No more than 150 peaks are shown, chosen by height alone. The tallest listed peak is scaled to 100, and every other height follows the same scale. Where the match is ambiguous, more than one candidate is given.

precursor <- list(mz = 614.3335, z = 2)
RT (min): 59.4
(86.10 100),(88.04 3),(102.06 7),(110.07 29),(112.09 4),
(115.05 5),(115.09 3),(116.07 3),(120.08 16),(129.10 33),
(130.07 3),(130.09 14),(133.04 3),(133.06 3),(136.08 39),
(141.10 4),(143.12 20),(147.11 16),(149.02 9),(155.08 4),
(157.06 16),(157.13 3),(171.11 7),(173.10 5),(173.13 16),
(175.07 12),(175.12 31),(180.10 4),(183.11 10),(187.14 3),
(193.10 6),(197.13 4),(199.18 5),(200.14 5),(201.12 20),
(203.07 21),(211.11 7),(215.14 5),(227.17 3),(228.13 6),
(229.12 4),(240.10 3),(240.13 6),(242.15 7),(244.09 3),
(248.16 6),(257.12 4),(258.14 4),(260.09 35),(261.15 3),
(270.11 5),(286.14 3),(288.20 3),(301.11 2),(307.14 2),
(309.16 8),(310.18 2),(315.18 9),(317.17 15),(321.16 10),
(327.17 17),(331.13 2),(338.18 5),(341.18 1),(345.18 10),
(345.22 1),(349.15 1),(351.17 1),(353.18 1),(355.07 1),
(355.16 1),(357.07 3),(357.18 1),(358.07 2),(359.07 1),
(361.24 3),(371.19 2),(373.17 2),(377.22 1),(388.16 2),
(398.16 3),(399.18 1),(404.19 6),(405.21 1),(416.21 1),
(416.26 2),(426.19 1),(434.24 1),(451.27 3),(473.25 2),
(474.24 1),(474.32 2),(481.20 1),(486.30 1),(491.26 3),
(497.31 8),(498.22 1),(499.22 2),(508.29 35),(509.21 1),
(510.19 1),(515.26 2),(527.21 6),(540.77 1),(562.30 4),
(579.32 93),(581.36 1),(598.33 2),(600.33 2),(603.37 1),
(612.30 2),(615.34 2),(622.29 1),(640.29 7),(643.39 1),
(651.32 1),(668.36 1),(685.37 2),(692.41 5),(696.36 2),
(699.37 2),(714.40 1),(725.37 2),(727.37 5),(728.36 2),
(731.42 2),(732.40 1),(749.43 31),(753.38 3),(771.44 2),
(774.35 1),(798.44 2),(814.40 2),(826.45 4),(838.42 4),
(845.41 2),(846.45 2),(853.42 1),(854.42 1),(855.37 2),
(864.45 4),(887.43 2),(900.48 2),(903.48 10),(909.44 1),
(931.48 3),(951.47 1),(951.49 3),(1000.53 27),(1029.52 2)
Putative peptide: LNPGDQELLTK
Assignment confidence: 99%
Next best: none found
Molecular formula: C53H90N14O19
Monoisotopic mass: 1226.6507 Da
Precursor mass error: +1.4 ppm
Backbone bonds with an ion: 9 of 10
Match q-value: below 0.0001
Protein's organism: Schistosoma mansoni
Residues whose order the peaks leave open: L1-N2
Ion assignments: 86.10 = L/I immonium, 129.10 = y1-H2O, 1000.53 = y9, 147.11 = y1, 130.09 = y1-NH3, 903.48 = y8, 102.06 = E immonium, 640.29 = internal PGDQEL, 211.11 = b2-NH3, 248.16 = y2, 228.13 = b2, 527.21 = internal PGDQE, 270.11 = internal PGD, 200.14 = a2, 88.04 = D immonium, 361.24 = y3, 398.16 = internal PGDQ, 846.45 = y7, 371.19 = internal QEL, 474.32 = y4, 301.11 = internal GDQ, 731.42 = y6, 353.18 = internal QEL-H2O, 603.37 = y5, 714.40 = y6-NH3

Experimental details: Sample species: Schistosoma mansoni. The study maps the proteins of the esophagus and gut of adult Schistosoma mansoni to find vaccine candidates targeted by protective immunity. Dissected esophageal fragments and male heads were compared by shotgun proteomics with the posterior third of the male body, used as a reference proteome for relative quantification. The sample: material: male posterior third (back end); time: adult, 45 days after mouse infection; sex: male. Digestion: trypsin.